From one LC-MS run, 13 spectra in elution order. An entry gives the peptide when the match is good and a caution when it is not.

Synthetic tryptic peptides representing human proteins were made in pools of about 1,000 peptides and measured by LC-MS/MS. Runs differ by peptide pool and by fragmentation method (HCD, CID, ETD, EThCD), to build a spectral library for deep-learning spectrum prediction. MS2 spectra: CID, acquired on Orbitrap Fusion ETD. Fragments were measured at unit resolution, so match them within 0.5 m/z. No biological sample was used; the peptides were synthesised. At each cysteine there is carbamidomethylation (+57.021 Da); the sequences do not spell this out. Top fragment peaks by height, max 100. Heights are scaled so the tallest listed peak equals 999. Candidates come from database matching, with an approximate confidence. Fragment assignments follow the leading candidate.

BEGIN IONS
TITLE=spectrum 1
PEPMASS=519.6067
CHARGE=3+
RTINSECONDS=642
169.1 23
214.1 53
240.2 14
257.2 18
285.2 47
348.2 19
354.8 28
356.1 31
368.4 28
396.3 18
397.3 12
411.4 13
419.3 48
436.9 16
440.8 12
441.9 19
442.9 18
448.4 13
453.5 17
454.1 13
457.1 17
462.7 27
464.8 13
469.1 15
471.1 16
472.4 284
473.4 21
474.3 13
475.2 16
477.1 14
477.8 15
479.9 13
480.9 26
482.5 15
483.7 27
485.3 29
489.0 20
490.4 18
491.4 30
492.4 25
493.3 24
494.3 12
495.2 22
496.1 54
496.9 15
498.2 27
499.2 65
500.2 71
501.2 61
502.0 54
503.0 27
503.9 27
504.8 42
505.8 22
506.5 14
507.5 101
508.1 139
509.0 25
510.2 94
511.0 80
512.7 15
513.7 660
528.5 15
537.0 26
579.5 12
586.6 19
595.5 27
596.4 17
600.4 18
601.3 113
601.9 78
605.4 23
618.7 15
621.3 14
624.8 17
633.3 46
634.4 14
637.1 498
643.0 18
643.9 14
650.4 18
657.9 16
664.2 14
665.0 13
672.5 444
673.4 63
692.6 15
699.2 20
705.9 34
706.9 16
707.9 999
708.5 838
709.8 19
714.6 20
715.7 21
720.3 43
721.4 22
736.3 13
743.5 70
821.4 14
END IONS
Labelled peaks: 537.0 is y10(2+), 601.3 is y11(2+) +E, 637.1 is y12(2+) +A, 672.5 is y13(2+) +A, 707.9 is y14(2+) +A, 472.4 is y14(3+), 743.5 is y15(2+) +A, 214.1 is b3 +AAA, 285.2 is b4 +A, 356.1 is b5 +A, 485.3 is b6 +E, 705.9 is b15(2+), 510.2 is y5-18, 513.7 is prec-18(3+)
Assignment: AAAAAEQQSSNGPVKK, secure
Modified residues: none
Share of listed intensity explained: 52%
Backbone bonds with an ion: 7 of 15
Order not fixed by the main ion series: Q7-K15

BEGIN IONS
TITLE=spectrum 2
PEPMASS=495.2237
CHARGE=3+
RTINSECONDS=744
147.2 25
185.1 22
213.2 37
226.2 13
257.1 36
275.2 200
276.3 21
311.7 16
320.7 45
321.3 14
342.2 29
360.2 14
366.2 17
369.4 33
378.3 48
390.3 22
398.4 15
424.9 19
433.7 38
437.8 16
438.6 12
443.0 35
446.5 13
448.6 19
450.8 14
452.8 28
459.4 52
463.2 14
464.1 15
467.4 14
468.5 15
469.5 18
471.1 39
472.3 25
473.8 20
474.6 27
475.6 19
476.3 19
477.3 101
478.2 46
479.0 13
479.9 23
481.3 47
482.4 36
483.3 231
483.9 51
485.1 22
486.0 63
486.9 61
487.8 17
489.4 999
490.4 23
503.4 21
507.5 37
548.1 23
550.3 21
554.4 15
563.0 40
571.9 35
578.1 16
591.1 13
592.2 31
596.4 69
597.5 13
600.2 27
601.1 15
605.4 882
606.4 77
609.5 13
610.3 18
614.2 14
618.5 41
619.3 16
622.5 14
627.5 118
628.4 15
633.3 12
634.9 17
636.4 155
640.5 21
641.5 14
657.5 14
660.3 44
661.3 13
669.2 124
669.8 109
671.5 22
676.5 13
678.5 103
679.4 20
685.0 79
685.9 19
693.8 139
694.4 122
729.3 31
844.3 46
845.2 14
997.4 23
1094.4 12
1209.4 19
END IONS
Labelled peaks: 147.2 is y1 +K, 275.2 is y2 +K, 390.3 is y3 +D, 503.4 is y4 +I, 640.5 is y5 +H, 378.3 is y6(2+) +D, 507.5 is y8(2+) +EE, 571.9 is y9(2+) +E, 636.4 is y10(2+) +E, 693.8 is y11(2+) +D, 213.2 is b2 +PD, 342.2 is b3 +E, 471.1 is b4 +E, 600.2 is b5 +E, 729.3 is b6 +E, 844.3 is b7 +D, 605.4 is b10(2+) +HID, 669.2 is b11(2+) +K, 627.5 is y10-18(2+), 185.1 is a2, 489.4 is prec-18(3+), 845.2 is b7+i
Assignment: PDEEEEDHIDKK, secure
Modified residues: none
Share of listed intensity explained: 55%
Backbone bonds with an ion: 11 of 11
Order not fixed by the main ion series: none

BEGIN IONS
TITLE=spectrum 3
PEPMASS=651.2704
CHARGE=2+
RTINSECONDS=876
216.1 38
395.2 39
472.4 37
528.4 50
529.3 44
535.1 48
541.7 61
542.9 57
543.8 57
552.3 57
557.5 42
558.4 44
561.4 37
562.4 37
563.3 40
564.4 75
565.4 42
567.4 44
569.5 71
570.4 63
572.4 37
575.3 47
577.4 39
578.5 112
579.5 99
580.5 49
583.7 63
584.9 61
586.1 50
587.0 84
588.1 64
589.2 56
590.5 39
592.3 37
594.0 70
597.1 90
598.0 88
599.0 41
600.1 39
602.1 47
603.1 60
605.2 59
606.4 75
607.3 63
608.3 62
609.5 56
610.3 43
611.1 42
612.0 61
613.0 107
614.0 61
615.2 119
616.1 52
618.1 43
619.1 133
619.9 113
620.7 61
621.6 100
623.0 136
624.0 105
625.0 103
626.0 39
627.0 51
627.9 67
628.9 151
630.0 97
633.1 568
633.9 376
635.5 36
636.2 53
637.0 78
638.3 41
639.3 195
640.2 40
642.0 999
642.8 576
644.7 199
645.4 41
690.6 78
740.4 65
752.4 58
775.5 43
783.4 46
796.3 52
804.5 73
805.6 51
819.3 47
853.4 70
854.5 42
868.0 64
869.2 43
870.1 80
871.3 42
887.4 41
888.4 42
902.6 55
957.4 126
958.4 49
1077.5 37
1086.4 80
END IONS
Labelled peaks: 395.2 is y3 +M[Oxidation]TK, 623.0 is y5 +DL, 957.4 is y8 +SSC, 1086.4 is y9 +E, 216.1 is b2 +NT, 605.2 is y5-18, 642.0 is prec-18(2+), 958.4 is y8+i
Assignment: NTESSCDLM[Oxidation]TK, favoured

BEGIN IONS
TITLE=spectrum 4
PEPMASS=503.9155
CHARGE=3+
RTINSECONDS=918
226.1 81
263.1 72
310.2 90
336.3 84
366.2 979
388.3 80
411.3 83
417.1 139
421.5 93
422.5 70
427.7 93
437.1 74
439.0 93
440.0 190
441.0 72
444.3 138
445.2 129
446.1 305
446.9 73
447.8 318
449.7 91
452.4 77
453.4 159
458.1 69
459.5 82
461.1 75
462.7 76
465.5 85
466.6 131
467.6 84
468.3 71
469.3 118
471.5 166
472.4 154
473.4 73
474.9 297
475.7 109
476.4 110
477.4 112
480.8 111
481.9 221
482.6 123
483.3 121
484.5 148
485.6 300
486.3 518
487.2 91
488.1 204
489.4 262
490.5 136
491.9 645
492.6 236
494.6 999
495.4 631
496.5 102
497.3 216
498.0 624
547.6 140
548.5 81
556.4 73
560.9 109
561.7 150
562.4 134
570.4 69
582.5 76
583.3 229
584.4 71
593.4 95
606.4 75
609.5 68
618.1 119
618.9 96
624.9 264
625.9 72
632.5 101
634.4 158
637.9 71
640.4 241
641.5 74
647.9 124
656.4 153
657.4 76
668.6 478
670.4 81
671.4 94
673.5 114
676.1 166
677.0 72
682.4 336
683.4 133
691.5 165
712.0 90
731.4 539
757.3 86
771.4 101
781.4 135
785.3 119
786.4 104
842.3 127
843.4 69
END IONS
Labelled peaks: 388.3 is y3 +IQK, 263.1 is y4(2+) +H, 640.4 is y5 +D, 556.4 is y9(2+), 624.9 is y10(2+) +H, 668.6 is y11(2+) +S, 446.1 is y11(3+), 712.0 is y12(2+) +S, 757.3 is b7, 682.4 is b12(2+), 498.0 is prec-18(3+), 641.5 is y5+i
Assignment: SSSHQETLDHIQK, secure
Modified residues: none
Share of listed intensity explained: 16%
Backbone bonds with an ion: 9 of 12
Order not fixed by the main ion series: Q5-T7, I11-Q12

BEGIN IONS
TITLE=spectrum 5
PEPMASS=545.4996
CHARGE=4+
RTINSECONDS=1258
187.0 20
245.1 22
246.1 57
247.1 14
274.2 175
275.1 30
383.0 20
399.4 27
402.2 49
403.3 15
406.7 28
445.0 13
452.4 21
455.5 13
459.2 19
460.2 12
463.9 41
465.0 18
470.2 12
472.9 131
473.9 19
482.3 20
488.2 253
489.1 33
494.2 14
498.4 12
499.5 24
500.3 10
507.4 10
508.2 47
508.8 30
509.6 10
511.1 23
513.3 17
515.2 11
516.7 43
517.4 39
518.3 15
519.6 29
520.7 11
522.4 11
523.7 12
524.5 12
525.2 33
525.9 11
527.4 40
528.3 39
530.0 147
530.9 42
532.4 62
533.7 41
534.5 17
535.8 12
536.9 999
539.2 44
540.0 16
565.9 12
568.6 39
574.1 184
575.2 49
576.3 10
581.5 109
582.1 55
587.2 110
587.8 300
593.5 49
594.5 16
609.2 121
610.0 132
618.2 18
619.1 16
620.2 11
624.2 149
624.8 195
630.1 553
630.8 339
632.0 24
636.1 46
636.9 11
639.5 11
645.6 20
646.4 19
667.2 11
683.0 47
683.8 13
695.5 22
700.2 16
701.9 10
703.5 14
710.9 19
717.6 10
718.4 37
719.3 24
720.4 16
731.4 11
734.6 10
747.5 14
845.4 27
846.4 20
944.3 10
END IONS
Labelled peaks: 609.2 is y12(2+), 274.2 is b2 +SW, 402.2 is b3 +Q, 718.4 is b7, 530.0 is y16-18(3+), 246.1 is a2, 488.2 is y14(3+) or y9(2+), 574.1 is b5 or y11(2+), 630.1 is b13-18(2+) or y19-18(3+), 403.3 is b3+i
Assignment: SWQGDGSPM[Oxidation]AN[Deamidated]GAGAVVHHQR, probable; alternatively SWQGDGSPM[Oxidation]ANGAGAVVHHQ[Deamidated]R, outside chance
Modified residues: oxidation on M9 and deamidation on N11
Share of listed intensity explained: 27%
Backbone bonds with an ion: 4 of 20
Order not fixed by the main ion series: S1-W2, G4-S7, P8-M9, A10-R21

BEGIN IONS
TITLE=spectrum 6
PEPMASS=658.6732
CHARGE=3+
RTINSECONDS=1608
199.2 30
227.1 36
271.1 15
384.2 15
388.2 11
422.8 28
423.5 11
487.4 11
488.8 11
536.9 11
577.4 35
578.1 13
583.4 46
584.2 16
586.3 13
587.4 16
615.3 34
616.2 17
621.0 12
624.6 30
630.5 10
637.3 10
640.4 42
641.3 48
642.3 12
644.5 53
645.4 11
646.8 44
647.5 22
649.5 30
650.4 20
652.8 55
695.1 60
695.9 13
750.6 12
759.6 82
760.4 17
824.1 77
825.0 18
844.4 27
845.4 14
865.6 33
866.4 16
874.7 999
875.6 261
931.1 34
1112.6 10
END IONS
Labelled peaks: 844.4 is y7, 422.8 is y7(2+), 644.5 is y12(2+), 695.1 is y13(2+) +T, 759.6 is y14(2+) +E, 824.1 is y15(2+) +E, 874.7 is y16(2+) +T, 583.4 is y16(3+), 931.1 is y17(2+) +I, 227.1 is b2 +II, 865.6 is y16-18(2+), 199.2 is a2, 652.8 is prec-18(3+), 845.4 is y7+i
Assignment: IITEETGSAVEPSDEIKR, secure
Modified residues: none
Share of listed intensity explained: 65%
Backbone bonds with an ion: 7 of 17
Order not fixed by the main ion series: G7-E11, P12-R18

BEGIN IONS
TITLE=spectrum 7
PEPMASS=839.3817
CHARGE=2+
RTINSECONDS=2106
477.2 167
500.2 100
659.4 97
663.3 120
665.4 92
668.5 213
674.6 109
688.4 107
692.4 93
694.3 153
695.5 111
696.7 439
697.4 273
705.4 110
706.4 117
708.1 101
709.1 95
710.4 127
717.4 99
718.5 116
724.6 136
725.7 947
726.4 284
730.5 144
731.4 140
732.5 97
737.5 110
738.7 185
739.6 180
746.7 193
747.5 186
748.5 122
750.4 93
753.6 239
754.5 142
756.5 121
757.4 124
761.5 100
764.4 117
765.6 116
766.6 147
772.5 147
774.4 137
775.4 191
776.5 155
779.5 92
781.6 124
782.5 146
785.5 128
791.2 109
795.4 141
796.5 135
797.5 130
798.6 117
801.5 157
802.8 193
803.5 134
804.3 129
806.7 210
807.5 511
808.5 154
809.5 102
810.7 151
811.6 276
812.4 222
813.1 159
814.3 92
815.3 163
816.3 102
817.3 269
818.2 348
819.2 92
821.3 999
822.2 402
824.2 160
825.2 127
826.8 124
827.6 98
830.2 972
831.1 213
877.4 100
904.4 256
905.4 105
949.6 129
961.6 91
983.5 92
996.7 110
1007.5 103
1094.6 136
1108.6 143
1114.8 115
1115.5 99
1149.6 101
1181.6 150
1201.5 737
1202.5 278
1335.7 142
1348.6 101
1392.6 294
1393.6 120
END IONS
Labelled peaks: 500.2 is y5, 663.3 is y6 +Y, 904.4 is y9 +GAL, 1201.5 is y12 +PSL, 1348.6 is y13 +M[Oxidation], 477.2 is b4, 774.4 is b7 +PSL, 830.2 is prec-18(2+), 905.4 is y9+i, 1202.5 is y12+i
Assignment: SNQM[Oxidation]PSLGALYSAEHG, secure
Modified residues: oxidation on M4
Share of listed intensity explained: 16%
Backbone bonds with an ion: 5 of 15
Order not fixed by the main ion series: S1-Q3, P5-L7, G8-L10, S12-G16

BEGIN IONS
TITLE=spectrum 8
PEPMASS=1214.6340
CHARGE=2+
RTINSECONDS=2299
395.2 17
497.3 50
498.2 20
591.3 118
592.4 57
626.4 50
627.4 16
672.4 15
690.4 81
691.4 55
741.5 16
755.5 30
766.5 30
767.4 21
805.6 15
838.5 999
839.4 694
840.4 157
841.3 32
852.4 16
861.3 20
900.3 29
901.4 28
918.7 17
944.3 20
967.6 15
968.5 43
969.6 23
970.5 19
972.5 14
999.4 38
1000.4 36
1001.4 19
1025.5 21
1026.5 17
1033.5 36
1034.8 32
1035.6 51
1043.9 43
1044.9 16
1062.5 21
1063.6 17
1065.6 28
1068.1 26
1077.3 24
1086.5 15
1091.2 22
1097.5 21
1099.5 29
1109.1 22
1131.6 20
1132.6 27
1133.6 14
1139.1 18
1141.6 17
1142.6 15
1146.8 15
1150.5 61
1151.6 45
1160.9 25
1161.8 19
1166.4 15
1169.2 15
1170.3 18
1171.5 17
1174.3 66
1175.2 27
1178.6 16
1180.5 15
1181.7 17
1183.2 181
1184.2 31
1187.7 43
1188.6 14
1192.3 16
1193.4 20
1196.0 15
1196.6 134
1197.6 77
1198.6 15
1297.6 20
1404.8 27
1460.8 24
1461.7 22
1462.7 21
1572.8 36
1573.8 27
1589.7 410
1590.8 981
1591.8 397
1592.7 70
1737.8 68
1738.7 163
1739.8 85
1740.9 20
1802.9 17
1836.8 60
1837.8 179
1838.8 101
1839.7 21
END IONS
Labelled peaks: 591.3 is y5, 690.4 is y6 +V, 968.5 is y8 +YD, 1097.5 is y9 +E, 1590.8 is y14, 626.4 is b5, 838.5 is b7 +PD, 1131.6 is b10 +PPV, 1460.8 is b13 +AQ[Deamidated]E, 1738.7 is b15 +YD, 1837.8 is b16 +V, 1572.8 is y14-18, 592.4 is y5+i, 627.4 is b5+i, 839.4 is b7+i, 969.6 is y8+i, 1461.7 is b13+i, 1591.8 is y14+i, 1739.8 is b15+i, 1838.8 is b16+i
Assignment: VIEQRPDPPVAQ[Deamidated]EYDVPVFTK, probable
Modified residues: deamidation on Q12
Share of listed intensity explained: 58%
Backbone bonds with an ion: 7 of 20
Order not fixed by the main ion series: V1-R5, P6-D7, P8-V10, A11-Q12, Y14-D15, P17-K21

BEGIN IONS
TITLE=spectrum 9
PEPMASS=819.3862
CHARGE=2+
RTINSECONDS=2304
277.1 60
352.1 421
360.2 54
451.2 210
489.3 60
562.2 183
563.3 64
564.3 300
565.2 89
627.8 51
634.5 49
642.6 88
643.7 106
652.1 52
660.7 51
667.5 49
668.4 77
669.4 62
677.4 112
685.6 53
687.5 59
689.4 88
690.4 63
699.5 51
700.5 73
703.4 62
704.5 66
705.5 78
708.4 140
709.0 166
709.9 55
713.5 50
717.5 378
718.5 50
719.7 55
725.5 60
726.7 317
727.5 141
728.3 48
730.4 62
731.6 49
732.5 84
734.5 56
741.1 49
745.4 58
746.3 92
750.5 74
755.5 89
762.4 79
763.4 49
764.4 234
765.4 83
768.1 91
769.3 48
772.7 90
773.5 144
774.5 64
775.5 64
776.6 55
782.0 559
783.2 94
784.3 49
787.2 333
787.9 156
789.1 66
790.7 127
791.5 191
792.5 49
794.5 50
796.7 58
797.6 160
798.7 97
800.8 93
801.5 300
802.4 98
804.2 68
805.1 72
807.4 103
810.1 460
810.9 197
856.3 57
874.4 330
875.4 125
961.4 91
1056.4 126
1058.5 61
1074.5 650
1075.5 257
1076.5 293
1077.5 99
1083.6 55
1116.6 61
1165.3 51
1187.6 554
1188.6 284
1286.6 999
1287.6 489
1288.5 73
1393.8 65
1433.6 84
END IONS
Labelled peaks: 352.1 is y3 +M[Oxidation]EG, 451.2 is y4 +V, 564.3 is y5 +L, 677.4 is y6 +I, 764.4 is y7 +S, 1076.5 is y10 +PSQ, 562.2 is b4, 746.3 is b6 +PS, 874.4 is b7 +Q, 961.4 is b8 +S, 1074.5 is b9 +I, 1187.6 is b10 +L, 1286.6 is b11 +V, 1433.6 is b12 +M[Oxidation], 717.5 is b12(2+), 782.0 is b13(2+) +E, 1058.5 is y10-18, 856.3 is b7-18, 1056.4 is b9-18, 810.1 is prec-18(2+), 563.3 is b4+i, 565.2 is y5+i, 765.4 is y7+i, 1075.5 is b9+i, 1077.5 is y10+i, 1188.6 is b10+i, 1287.6 is b11+i
Assignment: YHFNPSQSILVM[Oxidation]EG, secure
Modified residues: oxidation on M12
Share of listed intensity explained: 54%
Backbone bonds with an ion: 9 of 13
Order not fixed by the main ion series: Y1-N4, P5-S6

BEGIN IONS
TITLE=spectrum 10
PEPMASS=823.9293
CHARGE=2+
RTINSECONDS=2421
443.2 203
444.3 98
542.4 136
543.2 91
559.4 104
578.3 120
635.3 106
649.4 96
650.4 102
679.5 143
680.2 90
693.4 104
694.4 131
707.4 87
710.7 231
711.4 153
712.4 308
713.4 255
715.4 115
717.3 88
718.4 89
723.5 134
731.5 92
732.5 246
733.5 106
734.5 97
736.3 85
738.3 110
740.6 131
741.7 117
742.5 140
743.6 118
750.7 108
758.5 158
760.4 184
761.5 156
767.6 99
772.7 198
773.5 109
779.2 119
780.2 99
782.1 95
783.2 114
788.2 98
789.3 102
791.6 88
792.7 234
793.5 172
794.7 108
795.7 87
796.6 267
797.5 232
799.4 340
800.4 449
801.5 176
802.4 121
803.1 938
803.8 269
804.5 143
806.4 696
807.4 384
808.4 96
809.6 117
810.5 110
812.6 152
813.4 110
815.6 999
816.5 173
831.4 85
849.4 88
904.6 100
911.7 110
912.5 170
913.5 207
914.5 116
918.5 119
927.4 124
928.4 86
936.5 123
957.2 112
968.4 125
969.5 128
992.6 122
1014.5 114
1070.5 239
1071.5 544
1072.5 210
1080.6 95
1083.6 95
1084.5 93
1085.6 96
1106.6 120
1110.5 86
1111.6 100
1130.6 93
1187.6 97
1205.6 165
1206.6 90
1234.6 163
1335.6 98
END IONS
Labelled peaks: 443.2 is y4, 542.4 is y5 +V, 712.4 is y7 +GL, 799.4 is y8 +S, 912.5 is y9 +L, 1070.5 is y11 +GT, 694.4 is y7-18, 559.4 is b5-18, 717.3 is b7-18, 718.4 is b7-17, 831.4 is b8-17, 918.5 is b9-17, 1187.6 is b12-17, 707.4 is a7
Assignment: LAQTYGTLSGLVASHE, probable
Modified residues: none
Share of listed intensity explained: 13%
Backbone bonds with an ion: 6 of 15
Order not fixed by the main ion series: L1-Y5, G6-T7, G10-L11, A13-E16

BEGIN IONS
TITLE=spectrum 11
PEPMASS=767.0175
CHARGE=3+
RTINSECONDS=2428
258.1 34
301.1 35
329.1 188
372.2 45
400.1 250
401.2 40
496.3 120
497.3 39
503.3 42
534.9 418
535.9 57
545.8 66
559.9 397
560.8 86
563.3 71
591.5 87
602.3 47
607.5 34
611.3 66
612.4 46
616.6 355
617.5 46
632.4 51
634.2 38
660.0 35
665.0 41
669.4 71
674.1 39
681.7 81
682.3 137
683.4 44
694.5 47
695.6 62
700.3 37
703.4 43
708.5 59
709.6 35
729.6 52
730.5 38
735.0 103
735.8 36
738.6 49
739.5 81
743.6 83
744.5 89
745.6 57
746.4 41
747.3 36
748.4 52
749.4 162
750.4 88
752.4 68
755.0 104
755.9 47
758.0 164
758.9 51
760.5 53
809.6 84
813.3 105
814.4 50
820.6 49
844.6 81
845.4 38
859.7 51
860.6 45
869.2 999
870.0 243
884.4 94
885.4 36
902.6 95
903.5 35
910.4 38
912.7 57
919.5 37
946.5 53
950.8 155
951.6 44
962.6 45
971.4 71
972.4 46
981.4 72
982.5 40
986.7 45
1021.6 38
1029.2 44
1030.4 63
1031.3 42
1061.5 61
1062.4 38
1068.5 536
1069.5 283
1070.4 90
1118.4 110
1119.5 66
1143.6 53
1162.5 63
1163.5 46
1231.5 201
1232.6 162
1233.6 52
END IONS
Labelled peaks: 496.3 is y4, 611.3 is y5 +D, 682.3 is y6 +A, 813.3 is y7 +M, 884.4 is y8 +A, 971.4 is y9 +S, 1068.5 is y10 +P, 534.9 is y10(2+), 591.5 is y11(2+) +L, 869.2 is y16(2+), 950.8 is y17(2+) +Y, 681.7 is y19(3+) +AA, 258.1 is b2 +CN[Ammonia-loss], 329.1 is b3 +A, 400.1 is b4 +A, 910.4 is b8, 981.4 is b9 +A, 1118.4 is b10 +H, 559.9 is b10(2+), 1231.5 is b11 +L, 616.6 is b11(2+), 809.6 is b15(2+), 902.6 is b17(2+) +AD, 735.0 is b14-18(2+), 301.1 is a3, 401.2 is b4+i, 497.3 is y4+i, 683.4 is y6+i, 814.4 is y7+i, 885.4 is y8+i, 972.4 is y9+i, 982.5 is b9+i, 1069.5 is y10+i, 1119.5 is b10+i, 1232.6 is b11+i
Assignment: CN[Ammonia-loss]AAYPHLAHLPSAMADSSFR, probable
Modified residues: ammonia loss on N2
Share of listed intensity explained: 59%
Backbone bonds with an ion: 14 of 20
Order not fixed by the main ion series: C1-N2, P6-L8, S18-R21

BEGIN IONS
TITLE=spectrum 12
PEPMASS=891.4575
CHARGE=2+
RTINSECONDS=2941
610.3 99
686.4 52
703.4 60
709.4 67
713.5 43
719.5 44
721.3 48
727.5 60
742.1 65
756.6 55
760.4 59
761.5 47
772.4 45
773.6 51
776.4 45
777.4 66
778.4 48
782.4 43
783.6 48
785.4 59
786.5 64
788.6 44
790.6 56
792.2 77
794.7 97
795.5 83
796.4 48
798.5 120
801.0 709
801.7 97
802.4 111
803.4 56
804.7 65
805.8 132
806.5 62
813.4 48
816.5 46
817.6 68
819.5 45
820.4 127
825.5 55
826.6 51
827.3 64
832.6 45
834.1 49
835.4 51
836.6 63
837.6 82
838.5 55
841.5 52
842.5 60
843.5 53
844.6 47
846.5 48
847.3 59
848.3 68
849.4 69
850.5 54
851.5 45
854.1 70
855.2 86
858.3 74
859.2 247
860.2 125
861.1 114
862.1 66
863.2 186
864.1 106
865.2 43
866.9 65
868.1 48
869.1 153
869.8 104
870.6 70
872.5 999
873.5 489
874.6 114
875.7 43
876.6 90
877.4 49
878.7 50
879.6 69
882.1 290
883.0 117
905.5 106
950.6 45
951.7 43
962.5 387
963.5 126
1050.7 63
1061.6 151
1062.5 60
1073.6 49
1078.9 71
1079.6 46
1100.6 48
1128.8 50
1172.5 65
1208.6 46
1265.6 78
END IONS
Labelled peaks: 610.3 is y5, 709.4 is y6 +V, 905.5 is y8 +PV, 962.5 is y9 +G, 1061.6 is y10 +V, 1208.6 is y11 +F, 1265.6 is y12 +G, 798.5 is y15(2+) +LGC, 721.3 is b7, 820.4 is b8 +V, 1073.6 is b11 +GPV, 1172.5 is b12 +V, 703.4 is b7-18, 802.4 is b8-18, 803.4 is b8-18+i, 963.5 is y9+i, 1062.5 is y10+i
Assignment: VSLGCGFVGPVVGGWYK, secure
Modified residues: only the fixed ones
Share of listed intensity explained: 18%
Backbone bonds with an ion: 8 of 16
Order not fixed by the main ion series: V1-S2, L3-C5, P10-V11, G13-K17

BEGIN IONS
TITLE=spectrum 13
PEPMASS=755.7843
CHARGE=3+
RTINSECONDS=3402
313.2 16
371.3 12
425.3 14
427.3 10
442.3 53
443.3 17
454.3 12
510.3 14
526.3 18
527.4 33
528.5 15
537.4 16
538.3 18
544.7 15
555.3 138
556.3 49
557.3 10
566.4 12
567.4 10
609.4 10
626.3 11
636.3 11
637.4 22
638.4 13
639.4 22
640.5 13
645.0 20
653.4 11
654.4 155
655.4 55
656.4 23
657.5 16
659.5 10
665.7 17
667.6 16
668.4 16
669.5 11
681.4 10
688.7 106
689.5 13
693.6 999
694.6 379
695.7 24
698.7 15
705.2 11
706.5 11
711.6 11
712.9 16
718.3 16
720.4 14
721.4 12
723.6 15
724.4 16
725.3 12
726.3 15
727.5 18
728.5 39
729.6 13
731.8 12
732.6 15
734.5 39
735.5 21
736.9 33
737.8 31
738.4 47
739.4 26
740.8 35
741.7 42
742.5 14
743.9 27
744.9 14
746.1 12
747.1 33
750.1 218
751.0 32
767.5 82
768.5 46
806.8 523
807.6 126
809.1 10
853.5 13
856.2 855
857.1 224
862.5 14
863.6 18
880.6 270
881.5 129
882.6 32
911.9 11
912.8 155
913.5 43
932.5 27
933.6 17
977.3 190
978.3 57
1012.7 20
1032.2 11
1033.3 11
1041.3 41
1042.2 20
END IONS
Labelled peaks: 932.5 is y8, 693.6 is y12(2+), 806.8 is y14(2+) +IL, 856.2 is y15(2+) +V, 912.8 is y16(2+) +I, 977.3 is y17(2+) +E, 1041.3 is y18(2+) +Q, 442.3 is b4, 555.3 is b5 +I, 654.4 is b6 +V, 767.5 is b7 +I, 880.6 is b8 +L, 637.4 is b6-17, 527.4 is a5, 443.3 is b4+i, 556.3 is b5+i, 655.4 is b6+i, 768.5 is b7+i, 881.5 is b8+i, 933.6 is y8+i
Assignment: ALQEIVILPSLRPELFTGLR, secure
Modified residues: none
Share of listed intensity explained: 61%
Backbone bonds with an ion: 8 of 19
Order not fixed by the main ion series: A1-L2, P9-R12, P13-R20